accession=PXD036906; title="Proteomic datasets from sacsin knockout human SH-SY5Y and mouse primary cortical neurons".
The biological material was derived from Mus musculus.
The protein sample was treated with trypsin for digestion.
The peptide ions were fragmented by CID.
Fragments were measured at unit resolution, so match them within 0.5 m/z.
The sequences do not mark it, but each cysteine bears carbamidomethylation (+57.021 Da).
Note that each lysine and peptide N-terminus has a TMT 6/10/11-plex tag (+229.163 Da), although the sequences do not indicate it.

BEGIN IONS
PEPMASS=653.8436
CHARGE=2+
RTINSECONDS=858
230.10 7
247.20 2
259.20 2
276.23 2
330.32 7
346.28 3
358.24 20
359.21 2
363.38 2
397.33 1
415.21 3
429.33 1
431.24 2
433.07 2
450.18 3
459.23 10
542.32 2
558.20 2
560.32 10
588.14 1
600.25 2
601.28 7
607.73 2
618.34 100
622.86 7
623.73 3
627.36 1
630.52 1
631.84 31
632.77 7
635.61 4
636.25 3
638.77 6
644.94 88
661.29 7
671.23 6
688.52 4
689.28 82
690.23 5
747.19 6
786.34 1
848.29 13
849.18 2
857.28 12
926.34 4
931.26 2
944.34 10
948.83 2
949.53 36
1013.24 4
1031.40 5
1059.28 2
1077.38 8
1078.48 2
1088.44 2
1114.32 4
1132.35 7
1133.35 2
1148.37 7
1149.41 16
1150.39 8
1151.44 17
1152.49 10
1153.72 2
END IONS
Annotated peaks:
* 450.18 = y4
* 618.34 = y6
* 747.19 = y7
* 848.29 = y8
* 949.53 = y9
* 358.24 = b1
* 459.23 = b2
* 560.32 = b3
* 689.28 = b4
* 786.34 = b5
* 857.28 = b6
* 944.34 = b7
* 1031.40 = b8
* 1132.35 = b9
* 259.20 = y2-NH3
* 600.25 = y6-H2O
* 601.28 = y6-NH3
* 931.26 = y9-H2O
* 542.32 = b3-H2O
* 671.23 = b4-H2O
* 926.34 = b7-H2O
* 330.32 = a1
* 661.29 = a4
* 644.94 = parent-H2O 2+
* 359.21 = b1 iso1
* 690.23 = b4 iso1
* 849.18 = y8 iso1
* 1133.35 = b9 iso1
Plausible peptides:
  QTTEPASSTR (very high, 99%)
PTMs: only the fixed ones
Formula: C50[13C]4H92N15[15N]O21
Explained intensity: 72%
Backbone bonds with an ion: 9 of 9
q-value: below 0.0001
Species: Mus musculus
Observed mass: 1305.673 Da
Order taken from the database: none